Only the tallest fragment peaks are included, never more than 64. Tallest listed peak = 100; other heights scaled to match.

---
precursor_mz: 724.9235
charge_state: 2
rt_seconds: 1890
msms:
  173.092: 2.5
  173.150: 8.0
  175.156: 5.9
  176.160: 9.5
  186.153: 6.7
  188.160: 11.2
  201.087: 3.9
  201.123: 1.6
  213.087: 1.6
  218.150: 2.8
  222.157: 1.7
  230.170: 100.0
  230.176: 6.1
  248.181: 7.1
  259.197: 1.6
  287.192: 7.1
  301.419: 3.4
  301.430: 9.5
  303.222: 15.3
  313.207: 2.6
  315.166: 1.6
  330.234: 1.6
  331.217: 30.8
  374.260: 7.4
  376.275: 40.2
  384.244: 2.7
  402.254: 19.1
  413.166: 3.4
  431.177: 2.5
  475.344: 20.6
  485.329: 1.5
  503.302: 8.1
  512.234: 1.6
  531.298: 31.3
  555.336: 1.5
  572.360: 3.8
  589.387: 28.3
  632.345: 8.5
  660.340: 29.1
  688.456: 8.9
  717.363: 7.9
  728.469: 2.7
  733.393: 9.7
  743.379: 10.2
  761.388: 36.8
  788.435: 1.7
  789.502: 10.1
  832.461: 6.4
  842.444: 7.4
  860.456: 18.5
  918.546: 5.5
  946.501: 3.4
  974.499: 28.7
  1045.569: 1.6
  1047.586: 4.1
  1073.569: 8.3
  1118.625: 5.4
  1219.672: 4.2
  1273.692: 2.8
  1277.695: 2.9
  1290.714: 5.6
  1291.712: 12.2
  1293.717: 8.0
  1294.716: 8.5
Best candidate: (tmt)-TAEETVNVK(tmt) (secure)
Mods: a TMT 6/10/11-plex tag on the N-terminus and a TMT 6/10/11-plex tag on K9
Chemical formula: C57[13C]8H111N13[15N]2O21
Theoretical neutral mass: 1447.8288 Da
Explained intensity: 78%
Cleavages seen: 8 of 8
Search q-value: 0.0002
Protein's organism: Mus musculus
Stretches of unproven order: none
Ions assigned: intact tag (230.17), y1 (376.28), b5 (761.39), b3 (531.30), b1 (331.22), b4 (660.34), b7 (974.50), y3 (589.39), y2 (475.34), b2 (402.25), b6 (860.46), a1 (303.22), b5-18 (743.38), y5 (789.50), a5 (733.39), y4 (688.46), a4 (632.35), b8 (1073.57), a3 (503.30), b6-18 (842.44), a2 (374.26), a6 (832.46), y6 (918.55), y8 (1118.63), y7 (1047.59), internal-AE (201.09), y3-17 (572.36), a7 (946.50), b2-18 (384.24), internal-AEET (431.18), internal-AE-28 (173.09), internal-TVN (315.17), a8 (1045.57), internal-TV (201.12)

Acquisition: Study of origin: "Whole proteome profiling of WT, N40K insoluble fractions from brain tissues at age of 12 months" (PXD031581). The biological material was derived from Mus musculus. Experimental condition: run type: fraction series; material: hippocampus; time: 12 months of age; extract: RIPA-insoluble fraction (8 M urea, 2% SDS); tmt mix: wild type and N40K transgenic; fraction: 30. Protease for the digest: trypsin. Acquisition: HCD on Q Exactive HF.